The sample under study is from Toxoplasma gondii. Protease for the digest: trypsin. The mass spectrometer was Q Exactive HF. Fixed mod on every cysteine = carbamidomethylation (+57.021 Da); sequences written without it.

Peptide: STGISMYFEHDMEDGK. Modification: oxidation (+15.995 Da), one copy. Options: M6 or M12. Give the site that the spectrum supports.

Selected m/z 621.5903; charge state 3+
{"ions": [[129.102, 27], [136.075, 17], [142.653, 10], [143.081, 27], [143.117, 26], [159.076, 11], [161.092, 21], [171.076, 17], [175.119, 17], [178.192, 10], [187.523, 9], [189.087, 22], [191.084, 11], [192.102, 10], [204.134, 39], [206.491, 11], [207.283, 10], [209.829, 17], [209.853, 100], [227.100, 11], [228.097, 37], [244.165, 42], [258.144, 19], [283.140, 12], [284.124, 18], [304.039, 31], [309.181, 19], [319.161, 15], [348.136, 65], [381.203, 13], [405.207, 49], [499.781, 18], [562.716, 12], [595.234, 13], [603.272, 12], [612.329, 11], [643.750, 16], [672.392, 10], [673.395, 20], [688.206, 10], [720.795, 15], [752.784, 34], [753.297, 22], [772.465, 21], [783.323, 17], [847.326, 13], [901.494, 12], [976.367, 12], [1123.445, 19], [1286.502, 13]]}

The observation of y10^2 at 643.750, y9 at 1123.445 and y10 at 1286.502 is consistent with M12 and inconsistent with M6. M12 bears the modification, and the peptide is STGISMYFEHDM(+15.99)EDGK.

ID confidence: 99%
Matched peaks: 204.134 [y2], 228.097 [b3-H2O], 752.784 [y12^2], 129.102 [y1-H2O], 189.087 [b2], 161.092 [a2], 1123.445 [y9], 258.144 [internal-GIS], 783.323 [y7-CH4SO], 171.076 [b2-H2O], 136.075 [imm Y], 643.750 [y10^2], 319.161 [y3], 1286.502 [y10], 595.234 [y5], 847.326 [y7], 976.367 [y8]